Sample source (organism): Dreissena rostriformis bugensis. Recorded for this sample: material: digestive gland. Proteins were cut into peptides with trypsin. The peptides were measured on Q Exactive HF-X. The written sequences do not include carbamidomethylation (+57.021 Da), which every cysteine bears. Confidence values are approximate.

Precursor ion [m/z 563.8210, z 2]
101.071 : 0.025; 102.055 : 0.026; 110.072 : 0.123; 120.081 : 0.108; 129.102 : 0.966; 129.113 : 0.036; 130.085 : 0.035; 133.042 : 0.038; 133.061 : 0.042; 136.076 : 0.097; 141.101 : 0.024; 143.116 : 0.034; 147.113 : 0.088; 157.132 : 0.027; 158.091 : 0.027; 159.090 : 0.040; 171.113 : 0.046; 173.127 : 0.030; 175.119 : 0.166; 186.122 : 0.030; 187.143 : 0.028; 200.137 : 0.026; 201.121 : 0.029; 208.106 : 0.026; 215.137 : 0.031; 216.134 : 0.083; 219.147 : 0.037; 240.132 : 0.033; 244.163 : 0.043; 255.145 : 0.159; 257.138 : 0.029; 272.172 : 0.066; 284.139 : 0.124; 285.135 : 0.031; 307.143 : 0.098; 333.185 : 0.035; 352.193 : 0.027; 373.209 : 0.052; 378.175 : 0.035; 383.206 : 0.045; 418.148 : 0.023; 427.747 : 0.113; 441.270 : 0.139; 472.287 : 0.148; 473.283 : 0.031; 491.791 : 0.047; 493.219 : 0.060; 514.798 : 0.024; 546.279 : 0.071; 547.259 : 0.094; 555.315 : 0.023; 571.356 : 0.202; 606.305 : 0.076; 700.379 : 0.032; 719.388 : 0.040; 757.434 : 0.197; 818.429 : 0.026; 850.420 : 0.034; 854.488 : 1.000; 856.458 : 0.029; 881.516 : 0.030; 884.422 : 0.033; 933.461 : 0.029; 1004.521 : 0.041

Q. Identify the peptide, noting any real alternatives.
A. GSKPWVSLPR
Confidence: very strong

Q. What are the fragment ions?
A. y1 (175.119) | y2 (272.172) | y4 (472.287) | y5 (571.356) | y6 (757.434) | y7 (854.488) | y7++ (427.747) | y8++ (491.791) | y1-NH3 (158.091) | b3-H2O (255.145) | int PWV (383.206) | Imm-R (129.113) | Imm-W (159.090)

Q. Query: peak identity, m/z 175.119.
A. The signal at m/z 175.119 corresponds to y1, namely the last residue (R), charge 1+.

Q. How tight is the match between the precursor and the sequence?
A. With a calculated m/z of 563.8220, the error comes to -1.8 ppm.

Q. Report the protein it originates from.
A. 40S ribosomal protein S4 (DPMN_049234, A0A9D4HLY9, Dreissena polymorpha), residues 232 to 241.